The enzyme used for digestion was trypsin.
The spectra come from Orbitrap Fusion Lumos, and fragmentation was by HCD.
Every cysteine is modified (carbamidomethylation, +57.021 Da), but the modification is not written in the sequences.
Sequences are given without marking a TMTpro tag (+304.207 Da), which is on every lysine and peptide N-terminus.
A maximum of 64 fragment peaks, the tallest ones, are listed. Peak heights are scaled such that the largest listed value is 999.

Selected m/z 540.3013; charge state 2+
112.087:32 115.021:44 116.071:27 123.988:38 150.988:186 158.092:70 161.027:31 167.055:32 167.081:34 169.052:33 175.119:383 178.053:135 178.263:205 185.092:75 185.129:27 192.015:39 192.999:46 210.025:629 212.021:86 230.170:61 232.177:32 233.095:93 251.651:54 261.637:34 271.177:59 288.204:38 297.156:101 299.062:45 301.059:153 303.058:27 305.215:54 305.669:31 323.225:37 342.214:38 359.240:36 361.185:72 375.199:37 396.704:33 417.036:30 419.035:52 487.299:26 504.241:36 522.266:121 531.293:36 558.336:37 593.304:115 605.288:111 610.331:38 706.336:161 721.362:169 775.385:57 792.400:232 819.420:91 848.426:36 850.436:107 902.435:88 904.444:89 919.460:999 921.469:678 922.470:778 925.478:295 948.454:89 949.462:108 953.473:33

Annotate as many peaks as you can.
y1 +R: 175.119
y2 +L: 288.204
y3 +A: 359.240
y4 +Q: 487.299
y5 +A: 558.336
b2 +GC: 522.266
b3 +A: 593.304
b4 +Q: 721.362
b5 +A: 792.400
y1-NH3: 158.092
y2-NH3: 271.177
y3-NH3: 342.214
prec-H2O^2: 531.293
imm(R-NH3): 112.087
whole tag: 305.215

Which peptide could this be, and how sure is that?
GCAQALR - 99%

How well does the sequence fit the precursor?
theoretical_mz=540.3012; error=+0.2 ppm.

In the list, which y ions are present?
y1, y2, y3, y4 and y5.

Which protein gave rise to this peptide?
Adenosylhomocysteinase (Ahcy, P50247), residues 227 to 233; the same sequence is also encoded elsewhere (other genes: 3).